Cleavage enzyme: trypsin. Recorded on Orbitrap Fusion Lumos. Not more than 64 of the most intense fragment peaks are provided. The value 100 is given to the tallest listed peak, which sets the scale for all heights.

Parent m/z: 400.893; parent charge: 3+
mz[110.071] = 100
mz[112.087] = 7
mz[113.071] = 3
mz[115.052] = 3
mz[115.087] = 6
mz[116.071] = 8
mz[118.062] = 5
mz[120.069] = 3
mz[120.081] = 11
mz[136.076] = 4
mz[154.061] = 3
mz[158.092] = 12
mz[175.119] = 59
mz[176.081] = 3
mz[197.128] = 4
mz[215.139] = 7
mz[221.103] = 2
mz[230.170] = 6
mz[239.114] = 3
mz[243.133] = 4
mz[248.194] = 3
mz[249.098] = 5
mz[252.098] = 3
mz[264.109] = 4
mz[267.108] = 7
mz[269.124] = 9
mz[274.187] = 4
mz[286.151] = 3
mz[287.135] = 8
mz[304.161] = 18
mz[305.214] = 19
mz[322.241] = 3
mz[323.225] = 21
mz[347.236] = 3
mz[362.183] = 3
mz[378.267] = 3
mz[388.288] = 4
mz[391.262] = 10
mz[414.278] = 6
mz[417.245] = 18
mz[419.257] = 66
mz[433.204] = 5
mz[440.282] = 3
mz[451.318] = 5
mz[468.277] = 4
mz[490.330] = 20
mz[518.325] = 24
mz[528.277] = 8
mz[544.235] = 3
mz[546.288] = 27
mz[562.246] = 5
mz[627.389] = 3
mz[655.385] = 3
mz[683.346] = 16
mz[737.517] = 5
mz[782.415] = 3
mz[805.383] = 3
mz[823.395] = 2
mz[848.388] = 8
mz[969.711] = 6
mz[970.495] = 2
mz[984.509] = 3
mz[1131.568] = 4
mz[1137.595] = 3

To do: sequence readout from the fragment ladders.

Given a precursor m/z of 400.893 and a charge of 3+, the neutral mass equals 1199.657 Da.

y ladder from the C-terminus, baseline water + proton = 19.018:
y1 175.119: +156.101 = R
y2 304.161: +129.042 = E
y3 417.245: +113.084 = L/I
y4 546.288: +129.043 = E
y5 683.346: +137.058 = H
y6 782.415: +99.069 = V
Gap from the last y ion to MH+: 418.25 = N with the terminal +304.21

The b-ion series, read from the N-terminus, with a start of 1.007 (one proton):
b1 419.257: +418.250 = N with the terminal +304.21
b2 518.325: +99.068 = V
b3 655.385: +137.060 = H

The match is [TMTpro]-NVHELER (calculated mass 1199.658 Da). Note that the steps do not separate L from I.

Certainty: secure, 99%
Explained peaks: 110.071 = imm. H, 112.087 = imm. R-NH3, 158.092 = y1-NH3, 175.119 = y1, 215.139 = int EL-CO, 239.114 = int HE-CO, 243.133 = int EL, 249.098 = int HE-H2O, 267.108 = int HE, 286.151 = y2-H2O, 287.135 = y2-NH3, 304.161 = y2, 305.214 = intact tag, 391.262 = a1, 417.245 = y3, 419.257 = b1, 490.330 = a2, 518.325 = b2, 528.277 = y4-H2O, 546.288 = y4, 627.389 = a3, 655.385 = b3, 683.346 = y5, 782.415 = y6